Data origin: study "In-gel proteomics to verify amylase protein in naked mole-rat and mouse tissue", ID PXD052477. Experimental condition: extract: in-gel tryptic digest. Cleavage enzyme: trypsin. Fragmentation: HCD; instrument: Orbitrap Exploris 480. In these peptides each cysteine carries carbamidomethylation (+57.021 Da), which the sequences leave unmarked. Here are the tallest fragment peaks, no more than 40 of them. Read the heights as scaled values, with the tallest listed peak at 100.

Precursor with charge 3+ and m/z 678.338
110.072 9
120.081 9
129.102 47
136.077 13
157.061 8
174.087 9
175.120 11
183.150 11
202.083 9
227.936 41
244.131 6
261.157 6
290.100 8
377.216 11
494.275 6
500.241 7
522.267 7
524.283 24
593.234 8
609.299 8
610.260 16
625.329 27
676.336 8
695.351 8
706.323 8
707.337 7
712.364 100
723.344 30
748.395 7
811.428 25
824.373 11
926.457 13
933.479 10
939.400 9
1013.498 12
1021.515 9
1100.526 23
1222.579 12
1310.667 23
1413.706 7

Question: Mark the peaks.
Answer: [(110.072, "immonium H"), (120.081, "immonium F"), (174.087, "a2"), (175.120, "y1"), (202.083, "b2"), (290.100, "internal SSD"), (377.216, "y3"), (500.241, "internal PISSD"), (524.283, "y4"), (593.234, "b6-NH3"), (610.260, "b6"), (625.329, "y5"), (695.351, "a7"), (706.323, "b7-NH3"), (712.364, "y6"), (723.344, "b7"), (811.428, "y7"), (926.457, "y8"), (933.479, "b9"), (1013.498, "y9"), (1100.526, "y10"), (1222.579, "b12"), (1310.667, "y12")]

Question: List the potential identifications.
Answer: NSGDVHLPISSDVSTFTTR
Estimated probability: 0.99

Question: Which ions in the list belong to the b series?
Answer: b2, b6, b7, b9 and b12.

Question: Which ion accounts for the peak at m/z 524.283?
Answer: What appears at m/z 524.283 is y4, namely the last 4 residues (FTTR), charge 1+.